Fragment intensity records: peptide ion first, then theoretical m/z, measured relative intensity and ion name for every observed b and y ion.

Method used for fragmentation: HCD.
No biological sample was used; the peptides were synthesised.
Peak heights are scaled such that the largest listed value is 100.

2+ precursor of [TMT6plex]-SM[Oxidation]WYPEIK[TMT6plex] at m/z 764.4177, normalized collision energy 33
715.455 | 100 [y4]; 376.276 | 40 [y1]; 489.360 | 26 [y2]; 317.202 | 23 [b1]; 813.380 | 21 [b4]; 878.518 | 18 [y5]; 650.317 | 15 [b3]; 464.238 | 13 [b2]
1064.598 | 7 [y6]; 618.402 | 4 [y3]; 1039.476 | 4 [b6]; 1152.560 | 3 [b7]; 358.231 | 1 [y4^2]; 1211.633 | 1 [y7]

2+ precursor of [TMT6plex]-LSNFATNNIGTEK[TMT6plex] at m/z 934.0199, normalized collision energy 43
544.329 | 100 [b3]; 663.387 | 88 [y4]; 343.254 | 86 [b1]; 430.286 | 62 [b2]; 691.398 | 48 [b4]; 376.276 | 46 [y1]; 762.435 | 31 [b5]; 505.318 | 16 [y2]
606.366 | 8 [y3]; 977.525 | 8 [b7]; 863.482 | 7 [b6]; 776.472 | 6 [y5]; 1091.568 | 6 [b8]; 890.514 | 3 [y6]

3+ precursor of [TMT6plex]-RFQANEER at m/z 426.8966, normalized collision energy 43
175.119 | 100 [y1]; 304.162 | 58 [y2]; 533.340 | 41 [b2]; 423.743 | 39 [b5^2]; 547.247 | 29 [y4]; 618.284 | 23 [y5]; 193.639 | 20 [b1^2]; 433.204 | 16 [y3]
893.411 | 12 [y7]; 331.203 | 11 [b3^2]; 366.721 | 9 [b4^2]; 746.343 | 8 [y6]; 386.271 | 6 [b1]; 846.478 | 5 [b5]

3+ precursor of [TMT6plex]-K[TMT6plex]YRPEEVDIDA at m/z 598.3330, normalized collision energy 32
738.417 | 100 [b8^2]; 205.082 | 23 [y2]; 852.472 | 12 [b10^2]; 631.369 | 10 [b6^2]; 794.959 | 6 [b9^2]; 566.848 | 4 [b5^2]; 680.903 | 4 [b7^2]; 453.800 | 2 [b3^2]
294.218 | 1 [b1^2]

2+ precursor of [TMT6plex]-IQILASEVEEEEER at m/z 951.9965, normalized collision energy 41
471.313 | 100 [b2]; 343.254 | 64 [b1]; 175.119 | 55 [y1]; 584.397 | 43 [b3]; 304.162 | 41 [y2]; 697.481 | 27 [b4]; 562.247 | 18 [y4]; 691.289 | 18 [y5]
768.518 | 18 [b5]; 433.204 | 17 [y3]; 984.593 | 14 [b7]; 919.400 | 12 [y7]; 1319.596 | 12 [y11]; 1206.512 | 11 [y10]; 855.550 | 10 [b6]; 1135.475 | 8 [y9]
1432.680 | 6 [y12]; 1560.739 | 6 [y13]; 820.332 | 5 [y6]; 1083.661 | 4 [b8]; 1048.443 | 3 [y8]; 1212.704 | 3 [b9]; 1341.746 | 1 [b10]

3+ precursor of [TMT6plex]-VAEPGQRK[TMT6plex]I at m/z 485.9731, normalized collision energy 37
464.301 | 100 [y6^2]; 529.318 | 86 [b3]; 400.276 | 30 [b2]; 329.239 | 20 [b1]; 489.360 | 18 [y2]; 564.340 | 8 [y8^2]; 683.393 | 7 [b5]; 484.280 | 4 [b7^2]
927.594 | 3 [y6]; 387.263 | 2 [y4^2]; 528.822 | 2 [y7^2]; 626.371 | 2 [b4]; 811.451 | 2 [b6]; 323.234 | 1 [y3^2]; 1127.673 | 1 [y8]

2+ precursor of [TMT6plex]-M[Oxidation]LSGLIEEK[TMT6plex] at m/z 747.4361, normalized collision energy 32
747.427 | 100 [b5]; 376.276 | 11 [y1]; 634.361 | 10 [y3]; 1004.583 | 9 [y7]; 505.318 | 9 [y2]; 917.551 | 8 [y6]; 1117.667 | 7 [y8]; 377.206 | 6 [b1]
860.529 | 4 [y5]; 490.290 | 2 [b2]; 577.322 | 2 [b3]; 989.554 | 1 [b7]; 559.337 | 1 [y8^2]

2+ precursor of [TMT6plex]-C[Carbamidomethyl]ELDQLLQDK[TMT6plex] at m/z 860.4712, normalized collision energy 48
747.354 | 100 [b4]; 519.243 | 76 [b2]; 390.201 | 74 [b1]; 376.276 | 72 [y1]; 875.413 | 32 [b5]; 632.328 | 18 [b3]; 619.361 | 10 [y3]; 732.445 | 7 [y4]
988.497 | 5 [b6]; 845.529 | 2 [y5]; 601.353 | 1 [y8^2]; 1101.581 | 1 [b7]

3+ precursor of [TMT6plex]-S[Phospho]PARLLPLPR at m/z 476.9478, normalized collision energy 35
516.837 | 100 [y9^2]; 482.309 | 60 [y4]; 361.183 | 37 [b4^2]; 397.169 | 33 [b1]; 474.267 | 24 [b6^2]; 708.477 | 19 [y6]; 175.119 | 13 [y1]; 417.725 | 12 [b5^2]
432.793 | 11 [y7^2]; 595.393 | 11 [y5]; 241.658 | 7 [y4^2]; 272.172 | 7 [y2]; 522.794 | 6 [b7^2]; 565.258 | 4 [b3]; 468.311 | 3 [y8^2]; 298.200 | 2 [y5^2]
385.256 | 2 [y3]

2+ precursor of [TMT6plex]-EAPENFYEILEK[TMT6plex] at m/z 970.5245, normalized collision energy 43
359.213 | 100 [b1]; 430.250 | 53 [b2]; 376.276 | 37 [y1]; 770.388 | 20 [b5]; 505.318 | 19 [y2]; 618.402 | 18 [y3]; 656.345 | 12 [b4]; 731.486 | 10 [y4]
917.457 | 10 [b6]; 1209.562 | 10 [b8]; 860.529 | 6 [y5]; 527.303 | 5 [b3]; 1080.520 | 5 [b7]; 1023.592 | 4 [y6]; 1322.647 | 2 [b9]; 1510.799 | 2 [y10]
1170.661 | 1 [y7]; 1284.704 | 1 [y8]

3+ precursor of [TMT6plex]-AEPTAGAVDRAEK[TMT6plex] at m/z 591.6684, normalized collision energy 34
366.732 | 100 [y4^2]; 672.378 | 50 [y11^2]; 430.250 | 43 [b2]; 376.276 | 21 [y1]; 301.207 | 14 [b1]; 505.318 | 14 [y2]; 576.355 | 14 [y3]; 599.325 | 14 [b10^2]
699.387 | 7 [b5]; 736.899 | 7 [y12^2]; 827.446 | 7 [b7]; 1041.541 | 7 [b9]

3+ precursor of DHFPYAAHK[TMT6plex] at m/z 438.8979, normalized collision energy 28
253.093 | 100 [b2]; 376.276 | 57 [y1]; 458.266 | 55 [y6^2]; 257.171 | 45 [y2^2]; 513.335 | 44 [y2]; 400.162 | 34 [b3]; 531.800 | 28 [y7^2]; 584.372 | 16 [y3]
328.208 | 15 [y4^2]; 409.740 | 15 [y5^2]; 292.690 | 13 [y3^2]; 655.409 | 12 [y4]; 818.472 | 6 [y5]; 660.278 | 5 [b5]; 731.315 | 4 [b6]; 802.352 | 4 [b7]

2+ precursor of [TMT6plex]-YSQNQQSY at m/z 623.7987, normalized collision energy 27
850.426 | 100 [b5]; 978.484 | 74 [b6]; 722.367 | 65 [b4]; 608.324 | 62 [b3]; 269.113 | 47 [y2]; 182.081 | 27 [y1]; 480.266 | 21 [b2]; 393.234 | 13 [b1]
397.172 | 8 [y3]; 1065.516 | 8 [b7]

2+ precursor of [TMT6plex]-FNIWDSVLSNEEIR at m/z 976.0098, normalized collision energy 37
491.282 | 100 [b2]; 1046.548 | 80 [y9]; 288.203 | 72 [y2]; 604.366 | 62 [b3]; 905.472 | 62 [b5]; 377.239 | 60 [b1]; 175.119 | 54 [y1]; 417.246 | 24 [y3]
1347.654 | 24 [y11]; 992.504 | 22 [b6]; 1091.572 | 20 [b7]; 1161.575 | 20 [y10]; 747.363 | 18 [y6]; 790.445 | 16 [b4]; 860.447 | 14 [y7]; 546.288 | 10 [y4]
1204.656 | 10 [b8]; 660.331 | 8 [y5]; 959.516 | 8 [y8]; 1460.738 | 6 [y12]; 1574.781 | 6 [y13]; 1291.688 | 2 [b9]